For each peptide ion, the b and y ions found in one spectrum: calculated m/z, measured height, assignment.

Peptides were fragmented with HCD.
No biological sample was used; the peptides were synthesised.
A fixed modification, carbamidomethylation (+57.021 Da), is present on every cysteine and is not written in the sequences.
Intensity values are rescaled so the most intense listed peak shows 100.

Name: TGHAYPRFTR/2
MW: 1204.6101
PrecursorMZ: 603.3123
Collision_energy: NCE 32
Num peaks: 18
175.12 90 y1
276.17 8 y2
296.14 100 b3
338.70 4 y5++
367.17 68 b4
420.23 8 y6++
423.24 18 y3
455.75 18 y7++
516.26 52 b9++
524.28 74 y8++
530.24 42 b5
552.79 30 y9++
676.39 36 y5
783.39 6 b7
839.45 20 y6
910.49 24 y7
930.46 4 b8
1031.51 32 b9

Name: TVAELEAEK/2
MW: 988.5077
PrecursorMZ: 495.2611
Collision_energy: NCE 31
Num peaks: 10
147.11 4 y1
201.12 28 b2
272.16 3 b3
276.16 5 y2
347.19 13 y3
476.24 8 y4
589.32 16 y5
718.36 12 y6
789.40 100 y7
888.47 2 y8

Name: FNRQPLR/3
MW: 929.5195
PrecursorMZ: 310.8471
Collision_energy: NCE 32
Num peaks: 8
175.12 100 y1
193.13 4 y3++
288.20 21 y2
335.21 9 y5++
385.26 36 y3
392.23 27 y6++
418.22 7 b3
513.31 6 y4

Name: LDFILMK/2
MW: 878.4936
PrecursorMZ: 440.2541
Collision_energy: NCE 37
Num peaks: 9
147.11 62 y1
229.12 30 b2
278.15 89 y2
376.19 100 b3
391.24 67 y3
489.27 15 b4
504.32 17 y4
651.39 18 y5
766.42 17 y6

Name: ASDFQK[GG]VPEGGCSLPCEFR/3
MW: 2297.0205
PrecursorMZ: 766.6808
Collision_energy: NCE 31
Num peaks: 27
159.08 4 b2
175.12 3 y1
274.10 13 b3
322.19 7 y2
354.66 17 y5++
421.17 6 b4
451.23 2 y3
549.23 7 b5
611.26 6 y4
656.28 1 y11++
704.80 53 y12++
708.31 100 y5
754.34 8 y13++
791.37 10 b6
821.40 11 y6
875.41 3 y14++
890.44 20 b7
908.43 20 y7
1068.46 5 y8
1116.53 2 b9
1125.48 6 y9
1182.50 17 y10
1230.57 1 b11
1311.55 5 y11
1390.61 1 b12
1408.60 18 y12
1507.67 1 y13

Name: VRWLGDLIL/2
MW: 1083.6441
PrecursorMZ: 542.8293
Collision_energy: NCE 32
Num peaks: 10
132.10 16 y1
245.19 9 y2
256.18 2 b2
364.20 5 b6++
420.74 2 b7++
555.34 3 b4
612.36 3 b5
727.39 100 b6
840.47 98 b7
953.56 16 b8

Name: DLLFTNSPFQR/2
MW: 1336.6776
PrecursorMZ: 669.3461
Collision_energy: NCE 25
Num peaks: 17
175.12 9 y1
229.12 95 b2
303.18 3 y2
342.20 95 b3
425.21 4 y7++
489.27 18 b4
498.75 18 y8++
547.30 42 y4
555.29 24 y9++
590.32 9 b5
634.33 32 y5
704.36 2 b6
748.37 48 y6
791.39 8 b7
849.42 100 y7
996.49 89 y8
1109.57 13 y9

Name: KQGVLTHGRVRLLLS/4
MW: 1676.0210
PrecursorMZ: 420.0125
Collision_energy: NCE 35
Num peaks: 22
106.05 25 y1
110.07 13 Imm-H
219.13 5 y2
257.16 6 b2
314.18 6 b3
350.89 12 y9+++
384.57 5 y10+++
411.58 3 b11+++
413.25 20 b4
422.27 2 y11+++
449.28 5 b12+++
457.30 24 y8++
474.30 1 y13+++
486.97 8 b13+++
524.67 2 b14+++
525.83 74 y9++
526.33 48 b5
576.35 100 y10++
627.38 2 b6
632.90 55 y11++
682.43 6 y12++
710.94 9 y13++

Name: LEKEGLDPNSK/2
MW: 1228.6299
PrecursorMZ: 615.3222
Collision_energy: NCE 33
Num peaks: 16
147.11 8 y1
234.14 17 y2
243.13 2 b2
348.19 5 y3
371.23 7 b3
445.24 100 y4
500.27 5 b4
542.27 2 b10++
560.27 8 y5
670.38 6 b6
673.35 2 y6
730.37 14 y7
785.40 53 b7
859.42 13 y8
996.50 4 b9
1083.53 3 b10

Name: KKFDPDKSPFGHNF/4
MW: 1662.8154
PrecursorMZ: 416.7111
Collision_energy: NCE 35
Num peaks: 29
129.10 100 b2++
166.09 29 y1
202.64 2 b3++
257.20 7 b2
260.15 25 b4++
280.13 15 y2
316.17 1 b8+++
348.52 1 b9+++
359.67 19 y6++
366.19 2 b6++
382.52 6 y10+++
404.27 8 b3
417.19 15 y3
430.24 4 b7++
462.24 2 b12+++
467.23 3 y8++
473.75 6 b8++
474.21 39 y4
519.29 20 b4
522.28 2 b9++
524.75 3 y9++
573.27 12 y10++
621.28 15 y5
624.32 3 b11++
718.33 18 y6
731.37 7 b6
805.36 8 y7
933.46 2 y8
1048.48 2 y9